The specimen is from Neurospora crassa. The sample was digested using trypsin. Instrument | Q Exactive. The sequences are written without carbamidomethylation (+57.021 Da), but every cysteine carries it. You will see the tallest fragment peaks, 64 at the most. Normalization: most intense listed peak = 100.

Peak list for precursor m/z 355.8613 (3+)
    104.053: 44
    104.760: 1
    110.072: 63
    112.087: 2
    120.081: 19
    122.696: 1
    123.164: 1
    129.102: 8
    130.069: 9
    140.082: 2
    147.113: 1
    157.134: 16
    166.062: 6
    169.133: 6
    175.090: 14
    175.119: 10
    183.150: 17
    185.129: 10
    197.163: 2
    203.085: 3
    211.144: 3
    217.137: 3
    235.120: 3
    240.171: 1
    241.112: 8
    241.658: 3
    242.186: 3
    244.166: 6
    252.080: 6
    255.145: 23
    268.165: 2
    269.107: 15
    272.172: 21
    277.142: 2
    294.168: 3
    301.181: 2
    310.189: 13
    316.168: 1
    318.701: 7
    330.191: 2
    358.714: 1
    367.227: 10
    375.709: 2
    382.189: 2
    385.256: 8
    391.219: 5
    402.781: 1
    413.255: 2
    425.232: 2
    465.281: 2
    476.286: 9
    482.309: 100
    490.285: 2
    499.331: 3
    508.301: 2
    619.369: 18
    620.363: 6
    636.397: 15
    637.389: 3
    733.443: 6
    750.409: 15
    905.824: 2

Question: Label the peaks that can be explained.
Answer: 104.053 imm M, 110.072 imm H, 112.087 imm R-NH3, 157.134 internal AI-CO, 175.090 a2, 175.119 y1, 183.150 internal PL-CO, 185.129 internal AI, 203.085 b2, 211.144 internal PL, 235.120 internal HP, 241.112 internal MH-CO, 241.658 y4^2+, 255.145 y2-NH3, 269.107 internal MH, 272.172 y2, 310.189 y5^2+, 316.168 b3, 375.709 y6^2+, 382.189 internal IMH, 385.256 y3, 465.281 y4-NH3, 482.309 y4, 619.369 y5, 750.409 y6

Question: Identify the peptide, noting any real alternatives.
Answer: MAIMHPLPR 99%

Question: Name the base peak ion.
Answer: mz=482.309; ion=y4; description=the last 4 residues (PLPR), charge 1+